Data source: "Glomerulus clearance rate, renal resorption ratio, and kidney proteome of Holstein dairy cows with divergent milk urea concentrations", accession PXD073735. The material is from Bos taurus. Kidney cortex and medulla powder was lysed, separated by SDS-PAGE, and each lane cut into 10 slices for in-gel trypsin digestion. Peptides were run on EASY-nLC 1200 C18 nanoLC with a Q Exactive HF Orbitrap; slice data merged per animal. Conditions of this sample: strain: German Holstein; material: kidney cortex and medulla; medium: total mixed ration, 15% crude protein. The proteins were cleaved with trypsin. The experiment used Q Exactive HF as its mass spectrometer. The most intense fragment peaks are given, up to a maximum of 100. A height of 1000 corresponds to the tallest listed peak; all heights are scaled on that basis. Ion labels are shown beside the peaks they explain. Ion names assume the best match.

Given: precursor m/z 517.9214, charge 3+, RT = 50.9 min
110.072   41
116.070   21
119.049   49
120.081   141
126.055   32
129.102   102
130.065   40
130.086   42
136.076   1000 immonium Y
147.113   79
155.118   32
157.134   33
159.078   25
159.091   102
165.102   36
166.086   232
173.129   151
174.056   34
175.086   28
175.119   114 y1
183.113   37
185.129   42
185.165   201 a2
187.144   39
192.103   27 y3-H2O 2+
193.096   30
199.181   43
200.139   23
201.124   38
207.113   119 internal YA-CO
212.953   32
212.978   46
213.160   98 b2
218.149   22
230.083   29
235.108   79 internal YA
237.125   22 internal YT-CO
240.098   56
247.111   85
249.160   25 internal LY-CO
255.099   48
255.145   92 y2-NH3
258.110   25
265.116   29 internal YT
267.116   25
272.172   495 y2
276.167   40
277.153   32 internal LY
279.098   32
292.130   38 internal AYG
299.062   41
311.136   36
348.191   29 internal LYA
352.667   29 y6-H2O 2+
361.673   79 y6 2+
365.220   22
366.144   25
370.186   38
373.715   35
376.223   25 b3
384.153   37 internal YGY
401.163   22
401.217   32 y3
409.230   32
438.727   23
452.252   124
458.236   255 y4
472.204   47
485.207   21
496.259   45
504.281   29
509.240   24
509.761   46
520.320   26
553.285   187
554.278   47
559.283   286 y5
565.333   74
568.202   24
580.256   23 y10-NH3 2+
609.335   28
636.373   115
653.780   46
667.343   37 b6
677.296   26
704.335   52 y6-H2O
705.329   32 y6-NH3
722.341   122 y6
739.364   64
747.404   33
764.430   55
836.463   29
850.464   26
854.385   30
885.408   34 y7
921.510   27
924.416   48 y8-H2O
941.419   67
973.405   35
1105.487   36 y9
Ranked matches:
1. VLYAYGYYTGEPR 99%
Theoretical neutral mass: 1550.7405 Da
Error: +1.2 ppm
Bonds covered: 10 of 12
Protein: Glutathione S-transferase 3, mitochondrial (MGST3, Q3T100)
Protein positions: 98-110
Species: Bos taurus
Neutral mass: 1550.742 Da
Order not shown by the fragments: V1-L2, Y5-G6